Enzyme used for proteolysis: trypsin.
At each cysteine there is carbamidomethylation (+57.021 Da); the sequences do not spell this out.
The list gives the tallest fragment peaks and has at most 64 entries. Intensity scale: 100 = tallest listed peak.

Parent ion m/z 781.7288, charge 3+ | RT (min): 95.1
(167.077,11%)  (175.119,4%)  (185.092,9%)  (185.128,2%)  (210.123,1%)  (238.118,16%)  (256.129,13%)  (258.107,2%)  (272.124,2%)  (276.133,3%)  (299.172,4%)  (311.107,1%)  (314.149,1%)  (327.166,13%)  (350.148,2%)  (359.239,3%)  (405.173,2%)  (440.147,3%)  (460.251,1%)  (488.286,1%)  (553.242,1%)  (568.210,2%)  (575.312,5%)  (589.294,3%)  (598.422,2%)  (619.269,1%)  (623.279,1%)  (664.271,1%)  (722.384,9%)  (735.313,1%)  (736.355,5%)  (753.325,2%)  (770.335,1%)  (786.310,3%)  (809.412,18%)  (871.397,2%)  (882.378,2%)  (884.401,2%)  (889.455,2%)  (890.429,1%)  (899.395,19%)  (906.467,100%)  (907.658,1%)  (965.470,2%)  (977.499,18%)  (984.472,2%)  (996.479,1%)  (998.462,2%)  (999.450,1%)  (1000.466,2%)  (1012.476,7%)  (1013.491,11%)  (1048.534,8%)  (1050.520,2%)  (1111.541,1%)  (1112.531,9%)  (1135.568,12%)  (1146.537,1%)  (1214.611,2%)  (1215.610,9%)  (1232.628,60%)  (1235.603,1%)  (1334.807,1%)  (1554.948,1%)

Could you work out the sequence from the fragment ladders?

Precursor record: m/z 781.7288 | charge 3+ | neutral mass 2342.165 Da.

y series, C-terminal residue first, counted from water plus a proton (19.018):
y1 175.119: +156.101 = R
y3 359.239: +184.120 = perhaps A + L/I (order unknown)
y4 488.286: +129.047 = E
y5 575.312: +87.026 = S
y6 722.384: +147.072 = F
y7 809.412: +87.028 = S
y8 906.467: +97.055 = P
y9 977.499: +71.032 = A
y10 1048.534: +71.035 = A
y11 1135.568: +87.034 = S
y12 1232.628: +97.060 = P
Between the last y ion and the whole peptide (MH+): 1110.54 = an unassigned stretch

b series | from N-terminus | start H+ (1.007):
b2 185.128: +184.121 = perhaps A + L/I (order unknown)
b4 460.251: +275.123 = perhaps F + Q, or K + M(+15.99) (order unknown)
b5 589.294: +129.043 = E
b6 736.355: +147.061 = F
b7 899.395: +163.040 = M(+31.99)
b8 1012.476: +113.081 = L/I
b9 1111.541: +99.065 = V

Combined: [gap 184.121][gap 275.123]EFM(+31.99)LVPSAAPSFSE[gap 184.120]R. These steps give only the mass of each gap. I and L are not distinguished.

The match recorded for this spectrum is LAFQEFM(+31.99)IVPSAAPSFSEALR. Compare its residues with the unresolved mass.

184.121 Da is LA, whose residues add up to 184.121.
275.123 Da is FQ, whose residues add up to 275.127.
184.120 Da is AL, whose residues add up to 184.121.
Total: 2342.162 Da calculated, 2342.165 Da from the precursor.

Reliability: 90%
Peaks accounted for: {"175.119": "y(1)", "185.092": "PS internal", "185.128": "b(2)", "238.118": "PSA-H2O internal", "256.129": "PSA internal", "258.107": "QE internal", "276.133": "FQ internal", "311.107": "FM(+31.99) internal", "327.166": "PSAA internal", "359.239": "y(3)", "405.173": "FQE internal", "440.147": "EFM(+31.99) internal", "460.251": "b(4)", "488.286": "y(4)", "575.312": "y(5)", "589.294": "b(5)", "619.269": "PSFSEA internal", "722.384": "y(6)", "736.355": "b(6)", "809.412": "y(7)", "871.397": "a(7)", "882.378": "b(7)-NH3", "899.395": "b(7)", "906.467": "y(8)", "977.499": "y(9)", "1012.476": "b(8)", "1048.534": "y(10)", "1111.541": "b(9)", "1135.568": "y(11)", "1214.611": "y(12)-H2O", "1215.610": "y(12)-NH3", "1232.628": "y(12)"}